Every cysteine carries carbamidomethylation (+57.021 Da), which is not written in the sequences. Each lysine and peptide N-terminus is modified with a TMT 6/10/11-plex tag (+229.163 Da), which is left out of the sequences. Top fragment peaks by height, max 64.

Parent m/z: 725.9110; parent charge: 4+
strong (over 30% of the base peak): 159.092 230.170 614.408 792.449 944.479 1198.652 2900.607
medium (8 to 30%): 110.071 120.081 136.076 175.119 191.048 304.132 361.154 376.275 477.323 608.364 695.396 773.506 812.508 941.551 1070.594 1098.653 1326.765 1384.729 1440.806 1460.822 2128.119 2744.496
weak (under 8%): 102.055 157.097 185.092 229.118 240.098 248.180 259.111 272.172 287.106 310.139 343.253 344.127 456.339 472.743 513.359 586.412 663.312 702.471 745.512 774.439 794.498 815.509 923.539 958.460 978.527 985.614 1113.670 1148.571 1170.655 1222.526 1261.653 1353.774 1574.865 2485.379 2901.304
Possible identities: {"WKPPMIDNPSYQGIWKPR": "almost certain, 99%"}
Formula: C128[13C]12H213N30[15N]3O31S
Calculated monoisotopic mass: 2899.6140 Da
Cleavages seen: 10 of 17
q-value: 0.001
Order not shown by the fragments: P3-M5, I6-D7, P9-Y11, G13-I14, W15-K16
Ion assignments: {"Imm-Y": 136.076, "Imm-W": 159.092, "y1+": 175.119, "tag ion": 230.170, "y2+": 272.172, "a2+": 745.512, "b2+": 773.506, "y4+": 815.509, "y6+": 985.614, "b5+": 1098.653, "y7+": 1113.670, "b7+": 1326.765, "b8+": 1440.806, "y10+": 1460.822, "y11+": 1574.865, "y16+": 2128.119, "y17+": 2485.379, "precursor+": 2900.607}

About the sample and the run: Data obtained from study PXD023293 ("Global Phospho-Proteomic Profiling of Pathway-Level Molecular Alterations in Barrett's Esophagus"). The sample derives from Homo sapiens. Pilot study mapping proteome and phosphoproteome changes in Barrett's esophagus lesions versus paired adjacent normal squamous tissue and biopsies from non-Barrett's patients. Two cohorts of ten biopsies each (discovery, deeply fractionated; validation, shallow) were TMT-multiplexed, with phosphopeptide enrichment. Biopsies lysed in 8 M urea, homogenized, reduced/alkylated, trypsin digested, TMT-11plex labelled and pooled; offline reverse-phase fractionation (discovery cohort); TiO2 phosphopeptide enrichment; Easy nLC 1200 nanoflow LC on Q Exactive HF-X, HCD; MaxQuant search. Experimental condition: material: esophageal biopsy; multiplexed: Barrett's esophagus, paired adjacent normal and non-Barrett's control biopsies. Digestion enzyme: trypsin. Measurements were performed with Q Exactive HF-X as the instrument. These are deconvoluted peaks, so an ion of higher charge, the precursor included, can appear at its 1+ m/z.